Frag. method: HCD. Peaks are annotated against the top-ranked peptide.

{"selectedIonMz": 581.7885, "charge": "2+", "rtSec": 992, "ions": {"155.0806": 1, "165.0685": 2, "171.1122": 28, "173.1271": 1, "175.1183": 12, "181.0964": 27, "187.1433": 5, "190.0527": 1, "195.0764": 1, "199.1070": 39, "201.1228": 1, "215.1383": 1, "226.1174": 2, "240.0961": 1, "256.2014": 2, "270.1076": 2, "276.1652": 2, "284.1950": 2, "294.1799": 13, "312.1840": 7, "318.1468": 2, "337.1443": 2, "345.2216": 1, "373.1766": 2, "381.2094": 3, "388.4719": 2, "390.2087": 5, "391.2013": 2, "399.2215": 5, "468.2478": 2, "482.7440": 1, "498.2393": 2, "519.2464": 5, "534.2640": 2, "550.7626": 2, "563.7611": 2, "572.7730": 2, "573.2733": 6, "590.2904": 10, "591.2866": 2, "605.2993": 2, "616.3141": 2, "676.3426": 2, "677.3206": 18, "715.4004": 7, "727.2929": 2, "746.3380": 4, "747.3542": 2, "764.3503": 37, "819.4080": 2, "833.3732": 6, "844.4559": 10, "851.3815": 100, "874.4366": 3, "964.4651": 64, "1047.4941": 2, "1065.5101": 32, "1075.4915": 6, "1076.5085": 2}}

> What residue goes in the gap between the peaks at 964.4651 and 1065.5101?
Subtraction gives 101.0450, which matches the residue mass of threonine (T) (101.0477).

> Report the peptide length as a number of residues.
It has 11 residues.

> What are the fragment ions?
175.1183: y1, 276.1652: y2, 390.2087: y3, 519.2464: y4, 590.2904: y5, 677.3206: y6, 764.3503: y7, 851.3815: y8, 964.4651: y9, 1065.5101: y10, 199.1070: b2, 399.2215: b4, 373.1766: y3-NH3, 746.3380: y7-H2O, 833.3732: y8-H2O, 1047.4941: y10-H2O, 181.0964: b2-H2O, 294.1799: b3-H2O, 381.2094: b4-H2O, 468.2478: b5-H2O, 171.1122: a2, 284.1950: a3, 573.2733: precursor-NH3 2+, 173.1271: internal-IS-CO, 187.1433: internal-TI-CO, 201.1228: internal-IS, 215.1383: internal-TI

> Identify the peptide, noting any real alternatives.
PTISSSAENTR (99%)